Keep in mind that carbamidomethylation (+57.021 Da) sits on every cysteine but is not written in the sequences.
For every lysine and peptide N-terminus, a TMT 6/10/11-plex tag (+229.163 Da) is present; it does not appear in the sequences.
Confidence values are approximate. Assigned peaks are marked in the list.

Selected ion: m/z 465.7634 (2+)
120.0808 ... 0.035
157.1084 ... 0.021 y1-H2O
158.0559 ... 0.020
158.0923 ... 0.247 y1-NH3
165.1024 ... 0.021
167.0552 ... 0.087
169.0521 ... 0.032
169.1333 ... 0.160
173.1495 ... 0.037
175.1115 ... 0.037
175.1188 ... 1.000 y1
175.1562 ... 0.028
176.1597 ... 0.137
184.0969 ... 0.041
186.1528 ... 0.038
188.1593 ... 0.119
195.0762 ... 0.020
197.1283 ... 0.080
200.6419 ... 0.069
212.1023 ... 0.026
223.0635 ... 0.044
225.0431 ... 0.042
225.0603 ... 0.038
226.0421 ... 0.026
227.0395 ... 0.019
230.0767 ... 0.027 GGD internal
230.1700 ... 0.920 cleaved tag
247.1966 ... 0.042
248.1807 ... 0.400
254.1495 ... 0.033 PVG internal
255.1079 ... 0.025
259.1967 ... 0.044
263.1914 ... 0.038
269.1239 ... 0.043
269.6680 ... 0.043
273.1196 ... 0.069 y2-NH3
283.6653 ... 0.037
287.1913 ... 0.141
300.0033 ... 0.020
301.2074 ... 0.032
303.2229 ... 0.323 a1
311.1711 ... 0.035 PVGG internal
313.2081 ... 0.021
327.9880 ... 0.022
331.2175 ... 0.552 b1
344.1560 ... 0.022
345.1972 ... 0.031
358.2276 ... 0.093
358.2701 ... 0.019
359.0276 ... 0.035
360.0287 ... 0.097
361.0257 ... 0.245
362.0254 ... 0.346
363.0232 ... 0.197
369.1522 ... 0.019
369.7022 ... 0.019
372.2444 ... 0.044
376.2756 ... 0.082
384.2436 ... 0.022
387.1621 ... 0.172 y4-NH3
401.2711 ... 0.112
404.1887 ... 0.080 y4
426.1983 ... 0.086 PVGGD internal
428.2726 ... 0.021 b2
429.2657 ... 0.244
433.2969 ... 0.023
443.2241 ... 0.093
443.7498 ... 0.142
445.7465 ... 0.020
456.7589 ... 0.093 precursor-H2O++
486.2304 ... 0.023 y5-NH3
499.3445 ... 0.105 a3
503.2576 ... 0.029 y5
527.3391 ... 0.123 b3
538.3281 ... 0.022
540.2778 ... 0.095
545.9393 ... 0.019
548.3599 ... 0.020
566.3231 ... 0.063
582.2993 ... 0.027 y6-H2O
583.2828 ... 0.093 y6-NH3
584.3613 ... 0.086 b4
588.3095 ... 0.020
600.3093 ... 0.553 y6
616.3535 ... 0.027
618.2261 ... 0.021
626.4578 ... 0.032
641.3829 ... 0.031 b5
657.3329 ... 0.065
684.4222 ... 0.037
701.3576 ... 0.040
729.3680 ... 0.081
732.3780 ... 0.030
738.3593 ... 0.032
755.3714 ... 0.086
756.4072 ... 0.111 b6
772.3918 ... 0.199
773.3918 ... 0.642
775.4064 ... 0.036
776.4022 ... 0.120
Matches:
- TPVGGDR (confident)
PTMs: only the fixed ones | Molecular formula: C36[13C]4H68N11[15N]O13 | Calculated monoisotopic mass: 929.5133 Da | Error: -1.2 ppm | Bonds covered: 6 of 6 | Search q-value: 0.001 | Organism: Homo sapiens | Observed mass: 929.512 Da | Order not shown by the fragments: none

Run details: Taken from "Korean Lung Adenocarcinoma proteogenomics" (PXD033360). Sample source (organism): Homo sapiens. Recorded for this sample: material: lung tissue; clinical group: never-smoker lung adenocarcinoma without EGFR or ALK alteration; extract: tryptic peptides, high-pH reversed-phase fraction, global proteome; fraction: 2. The proteins were cleaved with trypsin. The fragmentation method was HCD, and the measurements were made on Q Exactive.